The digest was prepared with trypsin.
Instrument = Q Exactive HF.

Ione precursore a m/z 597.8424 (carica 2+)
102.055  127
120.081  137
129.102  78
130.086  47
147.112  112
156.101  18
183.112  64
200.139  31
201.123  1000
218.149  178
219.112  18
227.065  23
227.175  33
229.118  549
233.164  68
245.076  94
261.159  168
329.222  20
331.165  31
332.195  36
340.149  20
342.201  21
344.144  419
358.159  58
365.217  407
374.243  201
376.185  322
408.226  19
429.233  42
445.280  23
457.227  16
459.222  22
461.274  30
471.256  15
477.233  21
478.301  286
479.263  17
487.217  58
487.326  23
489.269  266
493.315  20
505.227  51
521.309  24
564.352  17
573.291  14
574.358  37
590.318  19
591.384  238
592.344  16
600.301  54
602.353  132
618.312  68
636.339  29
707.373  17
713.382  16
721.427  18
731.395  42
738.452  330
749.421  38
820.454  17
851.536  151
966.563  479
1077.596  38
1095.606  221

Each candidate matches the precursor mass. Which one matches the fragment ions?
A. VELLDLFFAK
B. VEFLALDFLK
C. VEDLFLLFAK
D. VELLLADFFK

(C)
Number of matched b and y ions: 7 for A, 6 for B, 12 for C and 5 for D.

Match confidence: very high
Explained peaks: 102.055 imm E, 120.081 imm F, 129.102 y1-H2O, 130.086 y1-NH3, 147.112 y1, 200.139 y2-H2O, 201.123 a2, 218.149 y2, 219.112 int FA, 227.065 int ED-H2O, 227.175 int LL, 229.118 b2, 233.164 int LF-CO, 245.076 int ED, 261.159 int LF, 332.195 int LFA, 340.149 int EDL-H2O, 344.144 b3, 358.159 int EDL, 365.217 y3, 374.243 int LFL, 376.185 int DLF, 429.233 a4, 445.280 int LLFA, 457.227 b4, 461.274 y4-NH3, 478.301 y4, 487.326 int LFLL, 489.269 int DLFL, 505.227 int EDLF, 521.309 int FLLF, 574.358 y5-NH3, 591.384 y5, 721.427 y6-NH3, 738.452 y6, 851.536 y7, 966.563 y8, 1077.596 y9-H2O, 1095.606 y9